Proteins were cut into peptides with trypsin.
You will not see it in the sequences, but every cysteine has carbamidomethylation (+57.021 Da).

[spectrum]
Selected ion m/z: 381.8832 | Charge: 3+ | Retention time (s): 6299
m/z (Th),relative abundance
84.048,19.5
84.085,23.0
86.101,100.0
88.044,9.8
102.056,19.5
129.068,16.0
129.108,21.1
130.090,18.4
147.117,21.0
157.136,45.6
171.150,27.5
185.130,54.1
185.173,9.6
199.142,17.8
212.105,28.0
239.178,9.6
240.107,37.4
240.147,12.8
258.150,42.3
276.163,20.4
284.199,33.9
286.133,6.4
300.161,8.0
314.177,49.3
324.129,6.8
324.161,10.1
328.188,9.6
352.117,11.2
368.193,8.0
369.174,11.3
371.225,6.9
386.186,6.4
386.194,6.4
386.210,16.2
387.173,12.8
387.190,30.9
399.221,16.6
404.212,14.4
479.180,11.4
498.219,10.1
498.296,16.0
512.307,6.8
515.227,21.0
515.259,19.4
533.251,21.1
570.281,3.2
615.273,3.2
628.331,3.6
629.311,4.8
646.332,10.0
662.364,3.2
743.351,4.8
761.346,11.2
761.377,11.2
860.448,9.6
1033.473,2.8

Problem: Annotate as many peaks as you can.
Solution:
185.130: b2
314.177: internal VVD
157.136: a2
258.150: y2-H2O
284.199: b3
387.190: y3-NH3
533.251: y4
147.117: y1
276.163: y2
102.056: imm. E
515.259: y4-H2O
386.210: y3-H2O
498.296: b5
404.212: y3
761.377: y6
646.332: y5
328.188: internal VDI
860.448: y7
629.311: y5-NH3
743.351: y6-H2O
628.331: y5-H2O

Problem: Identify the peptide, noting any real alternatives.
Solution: AIVVDIEQEK, probability 0.99

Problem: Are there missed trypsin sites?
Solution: Zero.